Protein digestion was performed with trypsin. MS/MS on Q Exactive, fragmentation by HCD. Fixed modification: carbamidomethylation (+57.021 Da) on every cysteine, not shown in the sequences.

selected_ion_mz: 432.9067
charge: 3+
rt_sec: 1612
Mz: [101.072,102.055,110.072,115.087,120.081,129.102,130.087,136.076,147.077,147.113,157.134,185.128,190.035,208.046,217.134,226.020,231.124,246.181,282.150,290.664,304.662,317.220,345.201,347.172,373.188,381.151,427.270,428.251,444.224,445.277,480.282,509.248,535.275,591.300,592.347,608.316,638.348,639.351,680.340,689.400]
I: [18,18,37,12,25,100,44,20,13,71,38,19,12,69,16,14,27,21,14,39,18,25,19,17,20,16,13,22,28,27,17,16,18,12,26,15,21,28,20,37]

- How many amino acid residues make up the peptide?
  Peptide length = 11 residues.

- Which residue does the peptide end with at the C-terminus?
  The residue is lysine (K).

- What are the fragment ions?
  imm(Q) 101.072, imm(E) 102.055, imm(H) 110.072, imm(F) 120.081, y1-H2O+ 129.102, y1-NH3+ 130.087, y1+ 147.113, y2+ 246.181, b5++ 304.662, y3+ 317.220, y6++ 345.201, internal-FQA 347.172, internal-PFQ 373.188, internal-HNE 381.151, y4-H2O+ 427.270, y4-NH3+ 428.251, internal-PFQA 444.224, y4+ 445.277, internal-KHNE 509.248, y9++ 535.275, y5+ 592.347, b5+ 608.316, y6+ 689.400

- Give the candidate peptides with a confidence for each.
  VKHNEPFQAVK
Conf.: 0.99

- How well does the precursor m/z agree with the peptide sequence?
  Using the theoretical m/z of 432.9068, one obtains an error of -0.3 ppm.

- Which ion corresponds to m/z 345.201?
  That peak, m/z 345.201, is y6++: the last 6 residues (PFQAVK), charge 2+.

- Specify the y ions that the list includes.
  y1, y2, y3, y4, y5, y6 and y9.

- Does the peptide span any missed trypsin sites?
  Missed cleavage count: 1; located after K2.